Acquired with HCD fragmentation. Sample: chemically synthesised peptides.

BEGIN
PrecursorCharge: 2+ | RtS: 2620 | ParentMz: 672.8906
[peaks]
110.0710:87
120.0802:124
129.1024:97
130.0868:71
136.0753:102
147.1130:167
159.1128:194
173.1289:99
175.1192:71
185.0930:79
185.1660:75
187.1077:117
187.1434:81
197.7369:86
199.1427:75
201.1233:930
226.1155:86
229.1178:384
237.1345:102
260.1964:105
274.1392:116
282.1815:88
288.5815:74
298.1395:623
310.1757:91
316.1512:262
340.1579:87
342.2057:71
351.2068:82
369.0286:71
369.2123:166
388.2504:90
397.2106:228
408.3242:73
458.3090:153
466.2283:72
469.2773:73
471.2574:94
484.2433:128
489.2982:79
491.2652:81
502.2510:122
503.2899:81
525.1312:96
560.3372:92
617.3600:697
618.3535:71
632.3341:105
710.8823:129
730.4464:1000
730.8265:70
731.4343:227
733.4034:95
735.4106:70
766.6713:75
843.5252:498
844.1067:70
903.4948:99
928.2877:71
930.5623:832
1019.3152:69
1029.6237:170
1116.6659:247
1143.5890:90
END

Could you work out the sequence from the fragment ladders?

With m/z 672.8906 and charge 2+, the precursor has a neutral mass of 1343.767 Da.

y ladder, starting at 19.018 for water plus a proton, read from the C-terminus:
y1 147.1130: +128.0952 = K
y2 260.1964: +113.0834 = L/I
y3 388.2504: +128.0540 = Q
y4 489.2982: +101.0478 = T
y5 560.3372: +71.0390 = A
y6 617.3600: +57.0228 = G
y7 730.4464: +113.0864 = L/I
y8 843.5252: +113.0788 = L/I
y9 930.5623: +87.0371 = S
y10 1029.6237: +99.0614 = V
y11 1116.6659: +87.0422 = S
Last y -> MH+ (whole peptide): 228.11 = a gap that fits D + L/I, or E + V, or M + P (order open)

Starting from a proton (1.007), the b series reads from the N-terminus:
b2 229.1178: +228.1105 = a gap that fits D + L/I, or E + V, or M + P (order open)
b3 316.1512: +87.0334 = S
b5 502.2510: +186.0998 = a gap that fits S + V (order open)

That gives {228.1105}SVSLLGATQLK; these steps do not settle the rest. L = Leu or Ile.

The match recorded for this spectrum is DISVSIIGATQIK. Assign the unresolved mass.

- DI: calculated 228.111, observed 228.1105
Total: 1343.766 Da calculated, 1343.767 Da from the precursor.

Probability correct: 0.99
What each peak is: y1-18 129.1024; y1-17 130.0868; y1 147.1130; int SV-28 159.1128; int SV 187.1077; a2 201.1233; b2 229.1178; y2 260.1964; int SVS 274.1392; b3-18 298.1395; b3 316.1512; y3 388.2504; b4-18 397.2106; b5-18 484.2433; y4 489.2982; b5 502.2510; y5 560.3372; y6 617.3600; y7 730.4464; y8 843.5252; y9 930.5623; y10 1029.6237; y11 1116.6659